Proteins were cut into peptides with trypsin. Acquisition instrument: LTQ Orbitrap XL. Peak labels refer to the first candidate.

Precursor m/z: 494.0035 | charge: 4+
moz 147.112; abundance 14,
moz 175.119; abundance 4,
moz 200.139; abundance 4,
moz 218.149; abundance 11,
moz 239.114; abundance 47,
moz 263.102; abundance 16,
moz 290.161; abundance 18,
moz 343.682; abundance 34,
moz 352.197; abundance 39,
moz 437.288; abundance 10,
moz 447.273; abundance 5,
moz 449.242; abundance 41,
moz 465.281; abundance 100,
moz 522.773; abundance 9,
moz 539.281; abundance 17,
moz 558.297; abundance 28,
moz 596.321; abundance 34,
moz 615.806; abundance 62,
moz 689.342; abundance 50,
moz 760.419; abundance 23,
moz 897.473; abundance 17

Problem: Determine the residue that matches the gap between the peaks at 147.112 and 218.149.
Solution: The spacing comes out at 71.037. That corresponds to alanine (A), residue mass 71.037.

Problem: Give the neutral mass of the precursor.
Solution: 1971.985 Da. Working: subtract the proton mass 1.00728 from the m/z, then multiply by 4.

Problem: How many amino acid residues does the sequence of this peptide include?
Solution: Its length is 17 residues.

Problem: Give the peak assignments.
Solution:
| m/z | ion |
|---|---|
| 147.11 | y1 |
| 200.14 | y2-H2O |
| 218.15 | y2 |
| 239.11 | b2 |
| 263.10 | int. FD |
| 352.20 | b3 |
| 437.29 | a4 |
| 447.27 | b4-H2O |
| 449.24 | y8(2+) |
| 465.28 | b4 |
| 522.77 | y9(2+) |
| 558.30 | y10(2+) |
| 596.32 | b5 |
| 615.81 | y11(2+) |
| 689.34 | y12(2+) |
| 760.42 | y7 |
| 897.47 | y8 |

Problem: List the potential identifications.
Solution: HTLLMFDAFHDVAEKAK (near certain, 99%)

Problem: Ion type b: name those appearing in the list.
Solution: b2, b3, b4 and b5.

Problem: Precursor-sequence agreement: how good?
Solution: The m/z calculates to 494.0042, so the error is -1.4 ppm.

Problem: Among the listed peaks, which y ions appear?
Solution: y1, y2, y7, y8, y9, y10, y11 and y12.